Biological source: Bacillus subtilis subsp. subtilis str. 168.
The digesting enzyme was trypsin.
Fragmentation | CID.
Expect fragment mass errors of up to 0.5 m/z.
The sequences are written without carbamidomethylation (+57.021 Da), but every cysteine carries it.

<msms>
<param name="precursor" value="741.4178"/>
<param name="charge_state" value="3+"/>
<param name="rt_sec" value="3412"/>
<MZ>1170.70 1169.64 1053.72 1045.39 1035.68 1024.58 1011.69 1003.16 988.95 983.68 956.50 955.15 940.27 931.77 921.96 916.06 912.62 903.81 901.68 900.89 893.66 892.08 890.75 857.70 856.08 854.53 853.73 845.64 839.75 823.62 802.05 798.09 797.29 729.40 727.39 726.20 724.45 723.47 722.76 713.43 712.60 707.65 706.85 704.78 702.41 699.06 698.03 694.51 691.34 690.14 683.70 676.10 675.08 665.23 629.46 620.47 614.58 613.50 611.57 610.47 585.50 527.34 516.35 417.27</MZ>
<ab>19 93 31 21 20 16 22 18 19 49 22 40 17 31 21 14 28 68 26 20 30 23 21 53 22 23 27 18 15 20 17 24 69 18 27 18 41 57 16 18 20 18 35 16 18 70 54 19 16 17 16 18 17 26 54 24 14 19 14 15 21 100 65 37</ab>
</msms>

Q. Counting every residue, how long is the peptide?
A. Its length is 20 residues.

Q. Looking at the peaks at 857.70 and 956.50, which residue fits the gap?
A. The difference is 98.80, which corresponds to valine (V), residue mass 99.07.

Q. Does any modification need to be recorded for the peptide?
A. None to report.

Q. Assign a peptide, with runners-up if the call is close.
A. SIIELDKLAGEPVDILVNQR
How sure: 0.99

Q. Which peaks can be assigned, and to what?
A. y3 at 417.27, y4 at 516.35, y5 at 629.46, y7 at 857.70, y8 at 956.50, y9 at 1053.72, y9^2+ at 527.34, y11^2+ at 620.47, y16^2+ at 890.75, y17^2+ at 955.15, y18^2+ at 1011.69, b8 at 912.62, b9 at 983.68, b11 at 1169.64, b11^2+ at 585.50, b13^2+ at 683.70, b15^2+ at 797.29, b17^2+ at 903.81, b19^2+ at 1024.58, y9-18 at 1035.68, y13^2+ or y19^3+ at 712.60, b11 isotope at 1170.70

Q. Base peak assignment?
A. Ion: y9^2+. m/z: 527.34. Corresponds to the last 9 residues (PVDILVNQR), charge 2+.

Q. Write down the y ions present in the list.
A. y3, y4, y5, y7, y8, y9, y11, y16, y17 and y18.